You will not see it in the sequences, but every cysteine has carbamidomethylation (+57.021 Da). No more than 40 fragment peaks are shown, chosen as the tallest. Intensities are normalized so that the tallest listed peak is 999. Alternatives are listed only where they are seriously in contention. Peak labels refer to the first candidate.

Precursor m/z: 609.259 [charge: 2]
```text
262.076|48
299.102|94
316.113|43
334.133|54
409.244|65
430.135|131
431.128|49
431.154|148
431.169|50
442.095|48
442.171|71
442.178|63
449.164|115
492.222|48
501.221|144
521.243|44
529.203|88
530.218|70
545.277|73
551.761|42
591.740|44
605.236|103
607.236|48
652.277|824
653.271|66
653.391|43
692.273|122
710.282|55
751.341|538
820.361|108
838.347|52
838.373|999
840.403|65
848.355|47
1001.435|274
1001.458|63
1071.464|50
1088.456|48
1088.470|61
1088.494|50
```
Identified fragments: 409.244 = y_3; 652.277 = y_4; 751.341 = y_5; 838.373 = y_6; 1001.435 = y_7; 501.221 = y_7^2; 1088.470 = y_8; 820.361 = y_6-18; 449.164 = b_4-18; 430.135 = int SVY(ph); 442.171 = int VY(ph)V; 529.203 = int SVY(ph)V; 605.236 = int VY(ph)VY
Sequence: ESYSVY(ph)VYK
Conf.: very likely
Lower-ranked matches: n/a
Formula: C54H77N10O20P
Calculated mass: 1216.5053 Da
Intensity explained: 68%
Bonds covered: 6 of 8
Neutral mass: 1216.503 Da

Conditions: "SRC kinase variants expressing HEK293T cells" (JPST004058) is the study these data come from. Source organism: Homo sapiens. HEK293T cells expressing GFP-fused SRC kinase domain variants were compared with GFP-only control cells. Phosphopeptides were enriched and analysed by phosphoproteomics to study the effects of the variants. The sample: strain: HEK293T; material: cell lysate; extract: TiO2 phosphopeptide enrichment. Proteins were subjected to digestion with trypsin.